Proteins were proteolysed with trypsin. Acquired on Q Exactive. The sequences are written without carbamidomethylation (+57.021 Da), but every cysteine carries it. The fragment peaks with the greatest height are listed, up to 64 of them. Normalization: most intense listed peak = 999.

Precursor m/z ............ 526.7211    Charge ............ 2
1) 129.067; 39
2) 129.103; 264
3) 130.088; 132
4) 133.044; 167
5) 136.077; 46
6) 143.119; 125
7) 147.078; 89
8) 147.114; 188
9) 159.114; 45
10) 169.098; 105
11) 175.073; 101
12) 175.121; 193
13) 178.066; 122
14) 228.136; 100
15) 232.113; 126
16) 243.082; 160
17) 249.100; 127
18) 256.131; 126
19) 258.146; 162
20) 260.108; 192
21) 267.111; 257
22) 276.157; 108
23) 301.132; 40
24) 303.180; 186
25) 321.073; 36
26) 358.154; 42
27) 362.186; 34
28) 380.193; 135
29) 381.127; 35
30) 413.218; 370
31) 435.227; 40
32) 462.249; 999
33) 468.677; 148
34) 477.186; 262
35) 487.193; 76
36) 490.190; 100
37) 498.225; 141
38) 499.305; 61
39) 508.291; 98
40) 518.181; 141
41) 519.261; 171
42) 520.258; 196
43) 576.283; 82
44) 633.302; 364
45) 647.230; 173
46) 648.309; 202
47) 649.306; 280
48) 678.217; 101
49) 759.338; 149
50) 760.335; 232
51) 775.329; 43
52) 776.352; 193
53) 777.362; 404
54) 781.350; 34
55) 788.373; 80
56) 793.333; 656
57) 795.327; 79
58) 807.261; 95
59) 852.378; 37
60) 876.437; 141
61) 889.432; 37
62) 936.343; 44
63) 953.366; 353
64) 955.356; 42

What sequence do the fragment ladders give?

The precursor sits at m/z 526.7211 with charge 2+, so the neutral mass is 1051.428 Da.

y ions in order from the C-terminus, measured from water plus a proton (19.018):
y1 147.114: +128.096 = K
y2 276.157: +129.043 = E
y3 413.218: +137.061 = H
y4 576.283: +163.065 = Y
y5 633.302: +57.019 = G
y6 793.333: +160.031 = C(+57.02)
y7 953.366: +160.033 = C(+57.02)
Last y ion to MH+: 99.07 = V

It matches VCCGYHEK, which is 1051.422 Da by calculation.

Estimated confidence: 99%
Matched peaks: y1 at 147.114, y2 at 276.157, y3 at 413.218, y4 at 576.283, y5 at 633.302, y6 at 793.333, y7 at 953.366, y7++ at 477.186, b2 at 260.108, y1-H2O at 129.103, y1-NH3 at 130.088, y2-H2O at 258.146, y6-H2O at 775.329, y7-NH3 at 936.343, y7-NH3++ at 468.677, a2 at 232.113, int. GYH at 358.154, int. CGY at 381.127, int. GYHE at 487.193, int. CGYH at 518.181, immonium C(cam) at 133.044, immonium Y at 136.077